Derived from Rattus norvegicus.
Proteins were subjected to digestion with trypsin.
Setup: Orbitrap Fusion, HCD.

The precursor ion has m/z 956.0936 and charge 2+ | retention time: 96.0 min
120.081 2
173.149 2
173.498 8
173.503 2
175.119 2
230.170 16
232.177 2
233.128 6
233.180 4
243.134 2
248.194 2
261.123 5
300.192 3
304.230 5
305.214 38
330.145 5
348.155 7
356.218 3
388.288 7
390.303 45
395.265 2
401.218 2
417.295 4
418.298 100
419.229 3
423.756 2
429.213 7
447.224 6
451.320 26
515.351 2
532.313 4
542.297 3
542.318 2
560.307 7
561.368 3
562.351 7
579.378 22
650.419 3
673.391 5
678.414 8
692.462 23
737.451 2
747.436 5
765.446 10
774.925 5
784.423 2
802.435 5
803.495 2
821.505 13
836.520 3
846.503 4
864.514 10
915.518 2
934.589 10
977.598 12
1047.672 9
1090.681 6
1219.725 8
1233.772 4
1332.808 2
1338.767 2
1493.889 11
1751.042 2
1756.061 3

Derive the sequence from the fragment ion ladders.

A precursor at m/z 956.0936 with charge 2+ means a neutral mass of 1910.173 Da.

The y ladder begins at 19.018 (water plus a proton) and is read from the C-terminus:
y1 451.320: +432.302 = K(+304.21)
y2 579.378: +128.058 = Q
y3 692.462: +113.084 = L/I
y4 821.505: +129.043 = E
y5 934.589: +113.084 = L/I
y6 1047.672: +113.083 = L/I
y8 1233.772: +186.100 = maybe S + V; order not shown
y10 1493.889: +260.117 = maybe L/I + M(+15.99), or P + Y; order not shown
Subtract the last y ion from the whole peptide (MH+): 417.29 = L/I with the terminal +304.21

b series (read from the N-terminus; start 1.007, a proton):
b1 418.298: +417.291 = L/I with the terminal +304.21
b2 515.351: +97.053 = P
b3 678.414: +163.063 = Y
b4 765.446: +87.032 = S
b5 864.514: +99.068 = V
b6 977.598: +113.084 = L/I
b7 1090.681: +113.083 = L/I
b8 1219.725: +129.044 = E
b9 1332.808: +113.083 = L/I
MH+ - H2O - last b ion: 560.36 = maybe K(+304.21) + Q; order not shown

The peptide assignment is [TMTpro]-LPYSVLLEIQK[TMTpro], for which the calculated mass is 1910.174 Da. The steps do not tell L from I, so the letters chosen there are not shown by the ladders.

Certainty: confident
Ions assigned: 233.128 (PY-28 internal); 243.134 (LE internal); 261.123 (PY internal); 300.192 (SVL internal); 305.214 (tag ion); 330.145 (PYS-18 internal); 348.155 (PYS internal); 356.218 (LLE internal); 390.303 (a1); 418.298 (b1); 447.224 (PYSV internal); 451.320 (y1); 515.351 (b2); 560.307 (PYSVL internal); 561.368 (y2-18); 562.351 (y2-17); 579.378 (y2); 650.419 (a3); 673.391 (PYSVLL internal); 678.414 (b3); 692.462 (y3); 737.451 (a4); 765.446 (b4); 803.495 (y4-18); 821.505 (y4); 836.520 (a5); 846.503 (b5-18); 864.514 (b5); 934.589 (y5); 977.598 (b6); 1047.672 (y6); 1090.681 (b7); 1219.725 (b8); 1233.772 (y8); 1332.808 (b9); 1493.889 (y10)